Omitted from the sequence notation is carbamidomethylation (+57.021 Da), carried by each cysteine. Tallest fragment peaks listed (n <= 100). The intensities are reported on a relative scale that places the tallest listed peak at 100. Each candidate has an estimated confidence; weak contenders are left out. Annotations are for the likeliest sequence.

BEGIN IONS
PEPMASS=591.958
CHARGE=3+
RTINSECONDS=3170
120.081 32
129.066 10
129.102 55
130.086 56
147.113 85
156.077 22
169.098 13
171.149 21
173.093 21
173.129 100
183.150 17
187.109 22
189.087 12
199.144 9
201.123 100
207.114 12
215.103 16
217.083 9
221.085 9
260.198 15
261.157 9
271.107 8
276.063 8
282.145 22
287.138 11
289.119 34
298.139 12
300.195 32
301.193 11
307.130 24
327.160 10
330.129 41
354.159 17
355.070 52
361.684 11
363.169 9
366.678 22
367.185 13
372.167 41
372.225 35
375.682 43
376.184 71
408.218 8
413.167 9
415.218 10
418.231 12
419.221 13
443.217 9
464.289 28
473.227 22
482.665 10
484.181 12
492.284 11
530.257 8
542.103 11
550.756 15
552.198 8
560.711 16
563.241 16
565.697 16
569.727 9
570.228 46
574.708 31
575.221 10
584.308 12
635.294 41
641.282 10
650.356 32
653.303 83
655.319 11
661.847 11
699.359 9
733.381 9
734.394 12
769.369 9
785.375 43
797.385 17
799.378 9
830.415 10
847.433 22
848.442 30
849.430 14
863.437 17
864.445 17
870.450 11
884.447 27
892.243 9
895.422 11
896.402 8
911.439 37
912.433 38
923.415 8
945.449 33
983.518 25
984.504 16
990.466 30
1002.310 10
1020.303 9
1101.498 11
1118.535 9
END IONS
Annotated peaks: 147.113 y1, 260.198 y2, 464.289 y4, 650.356 y6, 797.385 y7, 911.439 y8, 372.167 b3, 653.303 b6, 327.160 b6++, 375.682 b7++, 863.437 b8, 129.102 y1-H2O, 130.086 y1-NH3, 847.433 y8-CH4SO, 354.159 b3-H2O, 635.294 b6-H2O, 366.678 b7-H2O++, 207.114 a2, 282.145 int PPS, 492.284 int PPSPI, 120.081 Imm-F, 864.445 b8 isotope
Top hit: SFHPPSPINM[Oxidation]GEGFIK
Probability correct: 99%
Mods: oxidation on M10
Elemental formula: C81H120N20O23S
Bonds covered: 9 of 15
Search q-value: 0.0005
Source protein: DNA, SC103 (AO090103000073, Q2TYX2)
Peptide ends: one end was not made by the enzyme
Residues whose order the peaks leave open: S1-H3, P4-S6, G11-E12, G13-F14

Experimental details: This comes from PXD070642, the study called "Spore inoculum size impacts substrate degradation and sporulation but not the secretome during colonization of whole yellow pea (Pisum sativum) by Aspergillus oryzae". The study covers Lathyrus oleraceus and Aspergillus oryzae RIB40. Sample details: material: aqueous extract of colonized pea; time: 7 days; medium: whole yellow pea (solid-state fermentation). Digestion: trypsin. The data come from Orbitrap Exploris 480.